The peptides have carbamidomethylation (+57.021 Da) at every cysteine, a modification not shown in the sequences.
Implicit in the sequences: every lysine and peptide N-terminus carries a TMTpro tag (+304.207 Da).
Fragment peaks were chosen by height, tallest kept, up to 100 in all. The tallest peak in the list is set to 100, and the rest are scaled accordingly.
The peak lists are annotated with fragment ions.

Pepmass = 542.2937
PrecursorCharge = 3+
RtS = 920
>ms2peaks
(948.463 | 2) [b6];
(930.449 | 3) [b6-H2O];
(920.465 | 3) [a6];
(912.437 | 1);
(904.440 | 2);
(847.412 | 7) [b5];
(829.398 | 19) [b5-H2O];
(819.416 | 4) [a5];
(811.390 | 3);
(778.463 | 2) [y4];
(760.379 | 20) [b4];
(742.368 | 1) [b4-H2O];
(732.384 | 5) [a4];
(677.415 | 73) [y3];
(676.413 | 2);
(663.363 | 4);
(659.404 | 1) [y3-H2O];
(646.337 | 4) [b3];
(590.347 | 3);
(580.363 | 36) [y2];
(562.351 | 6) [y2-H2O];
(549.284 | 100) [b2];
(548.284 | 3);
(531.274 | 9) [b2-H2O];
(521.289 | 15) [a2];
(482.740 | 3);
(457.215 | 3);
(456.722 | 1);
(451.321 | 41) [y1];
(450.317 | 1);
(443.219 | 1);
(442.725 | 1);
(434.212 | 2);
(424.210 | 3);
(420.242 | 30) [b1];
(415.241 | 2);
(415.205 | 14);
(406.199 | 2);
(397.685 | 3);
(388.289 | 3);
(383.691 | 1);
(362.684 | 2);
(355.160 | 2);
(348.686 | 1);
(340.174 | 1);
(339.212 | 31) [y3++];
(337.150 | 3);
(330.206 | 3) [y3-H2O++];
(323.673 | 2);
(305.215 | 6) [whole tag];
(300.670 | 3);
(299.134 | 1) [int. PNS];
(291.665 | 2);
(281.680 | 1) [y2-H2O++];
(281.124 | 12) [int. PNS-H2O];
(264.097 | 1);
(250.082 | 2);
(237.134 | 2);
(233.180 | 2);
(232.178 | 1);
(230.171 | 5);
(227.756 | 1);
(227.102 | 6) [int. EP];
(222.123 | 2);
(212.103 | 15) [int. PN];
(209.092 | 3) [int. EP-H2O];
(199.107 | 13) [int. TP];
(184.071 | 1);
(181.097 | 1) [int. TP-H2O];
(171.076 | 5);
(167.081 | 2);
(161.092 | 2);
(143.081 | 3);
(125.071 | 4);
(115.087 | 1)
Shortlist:
1. DEPNSTPEK, 99%
PTMs: only the fixed ones; Formula: C57[13C]14H115N13[15N]4O25; Monoisotopic mass: 1623.8601 Da; Precursor error: -0.5 ppm; Explained intensity: 81%; Bond coverage: 8 of 8; Species: Homo sapiens; Precursor neutral mass: 1623.859 Da

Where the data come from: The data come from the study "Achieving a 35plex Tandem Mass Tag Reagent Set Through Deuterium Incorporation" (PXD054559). Organism(s): Homo sapiens. Sample details: material: cells. Digested with trypsin. The experiment used HCD for fragmentation.